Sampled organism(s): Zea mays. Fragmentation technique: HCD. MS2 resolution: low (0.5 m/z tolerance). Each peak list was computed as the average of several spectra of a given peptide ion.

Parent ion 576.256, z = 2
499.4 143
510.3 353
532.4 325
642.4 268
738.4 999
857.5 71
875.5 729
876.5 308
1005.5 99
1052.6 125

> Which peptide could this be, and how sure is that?
FEHIDM(+15.99)SEK
Confidence: confident, 99%
Competing matches: none found

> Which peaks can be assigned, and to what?
a4 (499.4), y4 (510.3), b5 (642.4), y6 (738.4), y7-H2O (857.5), y7 (875.5), b8 (1005.5)